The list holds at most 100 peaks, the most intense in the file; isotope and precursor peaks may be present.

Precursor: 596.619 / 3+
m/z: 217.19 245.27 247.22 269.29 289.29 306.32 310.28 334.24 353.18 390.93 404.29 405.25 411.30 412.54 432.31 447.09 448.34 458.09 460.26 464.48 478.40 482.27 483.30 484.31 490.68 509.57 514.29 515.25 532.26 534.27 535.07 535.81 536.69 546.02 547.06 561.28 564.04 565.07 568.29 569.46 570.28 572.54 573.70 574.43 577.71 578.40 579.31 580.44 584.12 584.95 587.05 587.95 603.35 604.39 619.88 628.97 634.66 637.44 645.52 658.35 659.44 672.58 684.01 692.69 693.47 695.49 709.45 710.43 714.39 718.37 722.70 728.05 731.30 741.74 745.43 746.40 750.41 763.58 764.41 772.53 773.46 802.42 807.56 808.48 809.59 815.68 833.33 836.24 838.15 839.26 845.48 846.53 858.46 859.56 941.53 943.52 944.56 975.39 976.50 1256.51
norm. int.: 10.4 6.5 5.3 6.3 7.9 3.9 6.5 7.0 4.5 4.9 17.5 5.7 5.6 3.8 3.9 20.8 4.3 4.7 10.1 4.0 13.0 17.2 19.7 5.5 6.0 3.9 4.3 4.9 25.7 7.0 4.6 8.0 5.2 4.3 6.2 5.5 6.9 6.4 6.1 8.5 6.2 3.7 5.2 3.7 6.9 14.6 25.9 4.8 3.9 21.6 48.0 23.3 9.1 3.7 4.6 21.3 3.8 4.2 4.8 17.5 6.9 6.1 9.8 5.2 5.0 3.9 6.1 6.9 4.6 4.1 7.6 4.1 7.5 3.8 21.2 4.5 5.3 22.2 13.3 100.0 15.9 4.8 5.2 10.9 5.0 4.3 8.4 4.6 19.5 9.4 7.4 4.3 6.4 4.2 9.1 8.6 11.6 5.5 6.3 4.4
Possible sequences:
1. IMVTHLLM[Oxidation]DDAQDNR (confidence 0.99)
Mods: oxidation on M8; Matched intensity: 34%; Cleavages seen: 10 of 14; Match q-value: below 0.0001; Precursor neutral mass: 1786.835 Da; Residues whose order the peaks leave open: V3-L6, N14-R15
Annotation:
ion	m/z
a2	217.19
b2	245.27
y2	289.29
y3	404.29
y3 isotope	405.25
b8++	478.40
y8++	490.68
y4-H2O	514.29
y4	532.26
b9++	535.81
y5	603.35
y5 isotope	604.39
b11++	628.97
b12-H2O++	684.01
b6	695.49
y6	718.37
y13-H2O++	763.58
y13++	772.53
b7	808.48
b7 isotope	809.59
y7	833.33
y14++	838.15
b11	1256.51

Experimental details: Organisms in this study: Bathymodiolus thermophilus and Bathymodiolus azoricus. The digestion used trypsin. Fragment tolerance: 0.5 m/z.